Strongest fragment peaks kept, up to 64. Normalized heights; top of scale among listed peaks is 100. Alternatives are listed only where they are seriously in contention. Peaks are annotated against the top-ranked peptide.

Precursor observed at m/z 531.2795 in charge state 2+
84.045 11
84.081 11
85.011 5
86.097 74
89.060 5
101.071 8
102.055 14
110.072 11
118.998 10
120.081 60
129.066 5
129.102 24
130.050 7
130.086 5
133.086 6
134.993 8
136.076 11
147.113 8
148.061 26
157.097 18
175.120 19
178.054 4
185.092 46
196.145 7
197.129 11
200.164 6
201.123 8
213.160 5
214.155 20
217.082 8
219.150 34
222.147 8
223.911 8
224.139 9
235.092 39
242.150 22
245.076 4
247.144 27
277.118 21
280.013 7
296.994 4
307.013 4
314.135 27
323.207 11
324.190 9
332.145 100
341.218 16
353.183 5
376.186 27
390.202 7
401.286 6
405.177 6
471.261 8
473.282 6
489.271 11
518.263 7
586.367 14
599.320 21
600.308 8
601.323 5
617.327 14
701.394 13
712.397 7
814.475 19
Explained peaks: 148.061 -> y_1 +E | 235.092 -> y_2 +S | 332.145 -> y_3 +P | 242.150 -> b_2 +QI | 341.218 -> b_3 +V | 617.327 -> b_5 +FE | 130.050 -> y_1-H2O | 217.082 -> y_2-H2O | 314.135 -> y_3-H2O | 224.139 -> b_2-H2O | 323.207 -> b_3-H2O | 324.190 -> b_3-NH3 | 471.261 -> b_4-NH3 | 599.320 -> b_5-H2O | 600.308 -> b_5-NH3 | 712.397 -> b_6-H2O | 101.071 -> a_1 | 214.155 -> a_2 | 157.097 -> internal PS-CO | 185.092 -> internal PS | 213.160 -> internal IV | 219.150 -> internal VF-CO | 247.144 -> internal VF | 277.118 -> internal FE | 376.186 -> internal VFE | 390.202 -> internal FEI | 489.271 -> internal IVFE | 84.045 -> imm. E-H2O | 86.097 -> imm. L/I | 102.055 -> imm. E | 120.081 -> imm. F
First choice: QIVFEIPSE
Confidence: secure, 99%
Also possible: -
Modifications: none | Chemical formula: C49H76N10O16 | Monoisotopic mass: 1060.5441 Da | Intensity explained: 72% | Bond coverage: 6 of 8 | Precursor neutral mass: 1060.544 Da

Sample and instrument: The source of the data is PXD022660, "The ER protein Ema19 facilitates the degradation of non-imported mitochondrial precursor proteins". The study's record names Chlamydomonas reinhardtii and Saccharomyces cerevisiae. The study asks how the ER membrane protein Ema19 affects the fate of mitochondrial precursor proteins that fail to be imported in yeast. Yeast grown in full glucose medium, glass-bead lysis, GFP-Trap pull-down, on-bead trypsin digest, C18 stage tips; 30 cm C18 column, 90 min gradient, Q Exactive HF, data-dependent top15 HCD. Sample details: material: cell lysate; medium: full medium with 2% glucose; extract: GFP-Trap co-immunoprecipitation, on-bead tryptic digest. Proteins were cut into peptides with trypsin. The mass spectrometer was Q Exactive HF. These are deconvoluted peaks, so an ion of higher charge, the precursor included, can appear at its 1+ m/z.